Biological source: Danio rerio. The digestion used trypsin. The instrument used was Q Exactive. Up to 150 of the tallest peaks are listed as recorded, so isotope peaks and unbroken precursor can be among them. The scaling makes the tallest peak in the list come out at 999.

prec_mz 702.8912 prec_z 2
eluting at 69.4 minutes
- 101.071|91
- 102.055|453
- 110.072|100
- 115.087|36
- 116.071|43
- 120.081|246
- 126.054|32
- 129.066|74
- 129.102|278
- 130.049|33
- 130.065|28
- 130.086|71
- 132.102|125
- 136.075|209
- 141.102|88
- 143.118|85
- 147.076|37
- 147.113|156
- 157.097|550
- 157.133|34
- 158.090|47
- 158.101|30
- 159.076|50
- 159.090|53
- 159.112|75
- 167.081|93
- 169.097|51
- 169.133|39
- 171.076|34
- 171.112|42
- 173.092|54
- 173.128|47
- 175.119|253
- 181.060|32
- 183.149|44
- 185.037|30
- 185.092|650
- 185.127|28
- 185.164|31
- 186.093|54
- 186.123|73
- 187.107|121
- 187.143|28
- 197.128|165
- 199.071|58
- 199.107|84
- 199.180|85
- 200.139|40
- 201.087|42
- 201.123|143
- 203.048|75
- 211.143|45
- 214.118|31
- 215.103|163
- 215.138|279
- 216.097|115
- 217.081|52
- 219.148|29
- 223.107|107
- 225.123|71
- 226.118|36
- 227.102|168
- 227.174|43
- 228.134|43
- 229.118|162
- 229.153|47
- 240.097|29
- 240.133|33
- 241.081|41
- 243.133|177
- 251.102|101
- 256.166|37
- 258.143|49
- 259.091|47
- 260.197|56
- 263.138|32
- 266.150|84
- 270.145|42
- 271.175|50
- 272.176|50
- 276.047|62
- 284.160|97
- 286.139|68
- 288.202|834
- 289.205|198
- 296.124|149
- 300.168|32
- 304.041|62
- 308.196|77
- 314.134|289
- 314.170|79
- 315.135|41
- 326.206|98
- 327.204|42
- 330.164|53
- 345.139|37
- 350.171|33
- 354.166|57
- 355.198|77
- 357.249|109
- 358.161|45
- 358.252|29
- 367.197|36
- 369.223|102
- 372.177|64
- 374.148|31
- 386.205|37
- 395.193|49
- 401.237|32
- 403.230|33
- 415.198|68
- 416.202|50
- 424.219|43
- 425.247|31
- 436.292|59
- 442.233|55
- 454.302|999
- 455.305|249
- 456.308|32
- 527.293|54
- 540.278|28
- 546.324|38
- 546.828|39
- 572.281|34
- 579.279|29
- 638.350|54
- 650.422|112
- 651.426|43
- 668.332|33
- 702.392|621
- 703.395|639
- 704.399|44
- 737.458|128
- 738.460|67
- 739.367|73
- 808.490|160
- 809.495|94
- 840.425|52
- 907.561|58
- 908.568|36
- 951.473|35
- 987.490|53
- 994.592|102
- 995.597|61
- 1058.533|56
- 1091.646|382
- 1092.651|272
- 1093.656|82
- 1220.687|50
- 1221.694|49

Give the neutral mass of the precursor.
The expression (m/z − 1.00728) × 2 evaluates to 1403.768 Da.

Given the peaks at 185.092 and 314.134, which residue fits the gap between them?
Here the gap is 129.042, a match for glutamate (E) with its residue mass of 129.043.

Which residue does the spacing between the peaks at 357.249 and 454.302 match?
The separation is 97.053, consistent with proline (P) at residue mass 97.053.

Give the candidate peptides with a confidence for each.
* SPEPSVASPVPPIK: 0.99

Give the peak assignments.
m/z 102.055: immonium E
m/z 129.102: y1-H2O
m/z 130.086: y1-NH3
m/z 147.113: y1
m/z 157.097: a2
m/z 158.101: a2 iso1
m/z 167.081: b2-H2O
m/z 185.092: b2
m/z 186.093: b2 iso1
m/z 240.133: int(SVA-H2O)
m/z 258.143: int(SVA)
m/z 260.197: y2
m/z 266.150: int(PSV-H2O)
m/z 284.160: int(PSV)
m/z 286.139: a3
m/z 296.124: b3-H2O
m/z 308.196: int(PPI)
m/z 314.134: b3
m/z 315.135: b3 iso1
m/z 355.198: int(PSVA)
m/z 357.249: y3
m/z 358.252: y3 iso1
m/z 436.292: y4-H2O
m/z 442.233: int(PSVAS)
m/z 454.302: y4
m/z 455.305: y4 iso1
m/z 456.308: y4 iso2
m/z 546.324: y11++
m/z 546.828: y11++ iso1
m/z 579.279: b6-H2O
m/z 650.422: y6
m/z 651.426: y6 iso1
m/z 737.458: y7
m/z 738.460: y7 iso1
m/z 808.490: y8
m/z 809.495: y8 iso1
m/z 907.561: y9
m/z 908.568: y9 iso1
m/z 951.473: b10
m/z 994.592: y10
m/z 995.597: y10 iso1
m/z 1091.646: y11
m/z 1092.651: y11 iso1
m/z 1093.656: y11 iso2
m/z 1220.687: y12
m/z 1221.694: y12 iso1

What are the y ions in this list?
y1, y2, y3, y4, y6, y7, y8, y9, y10, y11 and y12.

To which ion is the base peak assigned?
Peak m/z 454.302 -> y4: the last 4 residues (PPIK), charge 1+.

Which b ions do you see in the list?
b2, b3 and b10.

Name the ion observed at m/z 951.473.
That's b10 at m/z 951.473, in other words the first 10 residues (SPEPSVASPV), charge 1+.